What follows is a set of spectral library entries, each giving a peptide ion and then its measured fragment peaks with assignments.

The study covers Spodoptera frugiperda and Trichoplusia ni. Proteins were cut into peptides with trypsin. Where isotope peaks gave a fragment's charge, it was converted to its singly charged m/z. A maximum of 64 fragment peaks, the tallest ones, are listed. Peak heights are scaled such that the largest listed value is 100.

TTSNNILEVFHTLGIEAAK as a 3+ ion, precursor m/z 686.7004
110.07|26.0 "immonium H", 112.08|16.0, 120.08|15.9 "immonium F"
129.10|28.6 "y1-H2O", 130.09|100.0 "y1-NH3", 136.08|5.6
141.07|4.9, 147.11|32.0 "y1", 157.10|34.9
159.08|8.4, 161.09|5.0, 171.08|6.3
173.13|7.2, 175.11|73.9 "a2", 183.11|4.3
184.07|4.3 "int(SN-H2O)", 185.09|26.3 "b2-H2O", 199.18|5.9 "int(IL-CO)"
200.14|21.8 "y2-H2O", 201.12|9.7 "y2-NH3", 202.08|38.5 "int(SN)"
203.10|37.9 "b2", 215.14|6.9 "int(TL)", 218.15|21.2 "y2"
227.18|5.8 "int(IL)", 228.13|11.0 "int(NI)", 229.09|14.6 "int(NN)"
229.12|5.0 "int(EV)", 239.11|5.0 "int(HT)", 243.13|19.0 "int(LE)"
272.12|11.5 "b3-H2O", 285.14|9.9 "int(FH)", 289.19|24.8 "y3"
299.10|6.6, 304.11|4.7, 316.12|25.2 "int(SNN)"
342.17|6.3 "int(NNI)", 367.16|8.9, 384.19|6.4
401.21|8.3, 412.18|4.7, 418.23|12.6 "y4"
429.21|12.2 "int(SNNI)", 462.23|8.8, 501.19|6.7 "b5-NH3"
534.79|4.8 "y10-H2O^2", 588.34|19.7 "y6", 598.34|4.5
626.32|5.6, 648.85|5.9 "y12-H2O^2", 701.42|20.5 "y7"
802.47|38.1 "y8", 897.48|12.6, 921.52|15.1 "y9-H2O"
939.52|54.9 "y9", 1086.59|38.1 "y10", 1168.58|4.7
1185.66|20.2 "y11", 1296.66|4.5, 1314.71|29.7 "y12"
1409.78|7.1 "y13-H2O", 1427.79|50.7 "y13", 1540.86|8.5 "y14"
1856.00|4.9 "y17"
Estimated confidence: 99%

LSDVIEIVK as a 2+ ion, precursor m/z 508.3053
125.11|19.9, 128.11|6.5, 129.10|22.7 "y1-H2O"
130.09|18.3 "y1-NH3", 136.08|5.1, 147.11|41.0 "y1"
155.12|17.7, 159.09|18.7, 173.13|100.0 "a2"
182.08|6.0, 183.11|16.8 "b2-H2O", 183.15|6.2
185.16|33.7 "int(VI-CO)", 187.11|22.6 "int(DV-CO)", 201.12|50.7 "b2"
203.07|7.7 "int(SD)", 211.11|6.2, 211.14|5.6
213.16|39.3 "int(VI)", 215.10|23.0 "int(DV)", 215.14|7.5 "int(IE-CO)"
228.13|12.2, 228.17|4.9 "y2-H2O", 243.13|60.5 "int(IE)"
246.18|43.1 "y2", 262.14|9.2, 274.14|4.8
295.17|15.7, 298.14|25.0 "b3-H2O", 302.13|36.6 "int(SDV)"
316.15|27.2 "b3", 328.19|32.6 "int(DVI)", 340.19|6.1
342.20|28.1 "int(VIE)", 356.22|28.2 "int(IEI)", 359.27|41.9 "y3"
373.17|6.3, 387.22|13.2 "a4", 391.18|6.4
397.21|7.8 "b4-H2O", 415.22|24.5 "b4", 425.20|6.1
427.29|5.3, 429.24|8.0, 431.18|9.1
455.22|7.0, 455.29|12.3 "int(VIEI)", 457.23|75.8 "int(DVIE)"
470.30|10.2 "y4-H2O", 488.31|40.6 "y4", 516.27|9.7
526.25|17.5, 544.26|59.7, 554.25|6.3
570.31|18.9, 601.32|21.4, 601.39|45.9 "y5"
639.33|7.3 "b6-H2O", 657.34|20.6 "b6", 700.46|32.1 "y6"
787.40|8.3, 815.49|61.4 "y7", 902.52|84.4 "y8"
912.51|5.3
Estimated confidence: 99%

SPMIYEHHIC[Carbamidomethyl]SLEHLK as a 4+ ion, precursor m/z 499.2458
110.07|100.0 "immonium H", 120.08|6.7, 129.10|16.2 "y1-H2O"
130.09|11.7 "y1-NH3", 133.04|6.1 "immonium C(cam)", 136.08|22.6 "immonium Y"
147.11|17.3 "y1", 153.10|16.0, 157.10|32.5 "a2"
171.08|6.4, 172.12|13.7, 175.12|11.1
185.09|14.3 "b2", 185.16|80.0, 201.11|14.1
201.12|10.2, 213.16|23.4, 217.14|33.9
219.08|5.7, 223.16|11.0, 229.10|10.1
229.12|20.0, 247.13|5.6, 249.10|7.8
249.16|5.5, 251.15|17.2, 258.10|6.2
260.20|11.8 "y2", 267.11|14.7, 269.12|8.0
275.12|14.3, 328.19|7.6, 364.16|10.3
380.19|8.0 "int(LEH)", 397.26|10.4 "y3", 416.23|9.7
430.17|6.4 "int(YEH)", 473.24|31.8, 480.22|7.7
501.22|12.8, 526.30|8.2 "y4", 537.24|15.9
650.32|6.9, 680.31|7.1, 726.42|5.7 "y6"
740.34|8.8, 769.32|5.5, 837.42|5.4
854.45|39.6, 886.45|10.3 "y7", 908.40|7.9
918.44|23.1, 991.50|9.5, 999.53|8.0 "y8"
1136.59|17.0 "y9", 1153.52|8.1, 1169.50|5.4
1273.65|13.5 "y10", 1354.66|16.4, 1418.65|16.8
1485.70|6.6, 1549.71|5.6, 1565.75|18.2 "y12"
1600.72|6.4
Estimated confidence: 99%

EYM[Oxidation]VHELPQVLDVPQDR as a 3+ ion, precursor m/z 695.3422
110.07|18.2 "immonium H", 115.05|9.6, 115.09|37.3
120.08|37.9, 129.10|21.6, 130.09|13.6
136.08|66.8 "immonium Y", 147.11|25.9, 157.06|15.5
157.13|10.3, 175.12|54.1 "y1", 181.10|8.6
185.06|11.9, 185.13|7.3, 185.16|9.7 "int(VL-CO)"
187.14|20.6, 198.12|10.3 "int(PQ-CO)", 201.12|8.2 "int(LD-CO)"
202.08|45.6, 213.16|7.0 "int(VL)", 215.14|23.2
226.12|59.9 "int(PQ)", 229.12|12.2 "int(LD)", 258.14|20.6
265.12|9.8 "a2", 276.15|16.6, 319.14|41.8
320.12|10.2, 325.19|9.0 "int(PQV)", 327.13|16.6
328.19|12.0 "int(VLD)", 360.19|27.0, 376.19|16.2
389.24|22.9, 422.14|16.5 "b3-H2O", 482.20|42.8
488.31|13.9, 491.22|7.2, 498.23|20.3 "y4-NH3"
515.26|100.0 "y4", 534.22|9.5, 536.29|7.2
588.27|30.0, 614.33|87.1 "y5", 658.26|7.6 "b5-H2O"
676.27|7.5, 729.35|70.6 "y6", 741.32|7.8 "b6-CH4SO"
787.31|29.8 "b6-H2O", 805.32|26.9 "b6", 812.36|8.7
836.39|8.1, 842.44|46.5 "y7", 854.40|11.7 "b7-CH4SO"
900.39|46.2 "b7-H2O", 911.43|9.4, 918.40|51.0 "b7"
941.51|21.6 "y8", 1023.53|20.7, 1125.50|9.0 "b9-H2O"
1143.51|9.4, 1143.52|22.5 "b9", 1186.58|8.0
1387.68|9.9
Estimated confidence: 99%

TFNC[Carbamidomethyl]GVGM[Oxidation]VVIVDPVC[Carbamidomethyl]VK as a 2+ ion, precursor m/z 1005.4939
110.07|3.5, 120.08|8.4 "immonium F", 129.10|6.4 "y1-H2O"
130.09|4.2 "y1-NH3", 132.08|7.6, 133.04|4.5 "immonium C(cam)"
136.08|10.3, 147.11|8.3 "y1", 169.13|3.6 "int(PV-CO)"
175.12|4.8, 197.13|4.7 "int(PV)", 205.06|3.5 "int(GM[Oxidation])"
218.06|3.3 "int(C[Carbamidomethyl]G)", 221.13|16.2 "a2", 232.11|4.4 "int(VC[Carbamidomethyl]-CO)"
246.18|4.1 "y2", 249.12|10.1 "b2", 249.16|10.4
260.11|4.7 "int(VC[Carbamidomethyl])", 262.09|3.6, 262.12|3.4 "int(FN)"
275.08|14.9 "int(NC[Carbamidomethyl])", 277.15|3.9, 304.13|5.2 "int(VGM[Oxidation])"
312.16|3.8 "int(VDP)", 317.13|4.2 "int(C[Carbamidomethyl]GV)", 319.11|3.8
332.10|9.4 "int(NC[Carbamidomethyl]G)", 357.16|16.8 "int(PVC[Carbamidomethyl])", 363.17|6.4 "b3"
365.22|5.1, 371.13|2.6, 380.19|3.2
387.19|4.7, 399.16|3.4, 403.20|3.1 "int(VGM[Oxidation]V)"
405.21|5.5, 406.21|30.8 "y3", 431.17|3.1 "int(NC[Carbamidomethyl]GV)"
454.18|4.9, 456.23|9.8 "int(PVC[Carbamidomethyl]V)", 472.18|5.0 "int(DPVC[Carbamidomethyl])"
505.28|3.1 "y4", 523.19|3.3 "b4", 571.25|4.9
602.33|100.0 "y5", 634.26|3.2, 661.27|3.9 "b6-H2O"
689.34|3.7, 717.36|17.3 "y6", 816.43|11.3 "y7"
919.43|3.4, 929.51|14.8 "y8", 990.48|3.3
1028.58|13.9 "y9", 1061.54|6.6, 1127.65|7.1 "y10"
1174.62|2.9, 1206.55|4.6, 1267.70|16.6 "y12-CH4SO"
1302.69|3.1, 1331.70|7.7 "y12", 1417.70|2.8
1423.80|2.8 "y14-CH4SO"
Estimated confidence: 99%

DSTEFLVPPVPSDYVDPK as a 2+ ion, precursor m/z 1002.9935
120.08|12.9 "immonium F", 129.10|6.5 "y1-H2O", 136.08|7.4 "immonium Y"
147.11|6.3 "y1", 169.13|3.2, 175.12|5.0
195.11|3.4, 197.13|4.4, 209.09|3.9
213.09|4.3, 215.14|4.4, 217.13|6.1
231.10|4.7, 233.16|4.4, 243.13|4.8
244.17|17.5 "y2", 245.13|4.7, 261.16|7.5
268.09|4.7, 277.12|6.5, 286.10|8.4 "b3-H2O"
294.18|17.3 "int(VPP)", 300.12|8.4 "int(PSD)", 306.14|14.7
311.17|3.5, 327.20|4.6, 372.19|6.1
378.17|9.6 "int(TEF)", 390.20|3.7 "int(EFL)", 391.20|12.0
397.13|4.4, 408.22|4.7, 415.14|9.1 "b4-H2O"
433.16|8.4 "b4", 463.18|4.4, 465.20|3.0 "int(STEF)"
475.26|3.1, 479.30|5.2, 487.21|3.3
507.29|5.6, 544.20|4.3, 552.23|3.0 "a5"
562.21|5.5 "b5-H2O", 580.23|11.3 "b5", 593.29|16.9 "int(PPVPSD)"
621.33|4.1 "y5", 626.37|3.7, 636.38|4.4
654.36|3.4, 657.28|7.5, 675.30|5.2 "b6-H2O"
677.28|27.9 "int(PSDYVD)", 693.31|8.2 "b6", 756.36|5.4
855.42|8.7, 873.41|5.2, 920.44|16.7 "y8"
970.45|100.0, 1116.56|3.7 "y10", 1195.60|3.6 "y11-H2O"
1213.61|58.2 "y11", 1254.66|3.9, 1351.72|40.0
1760.95|5.3
Estimated confidence: 99%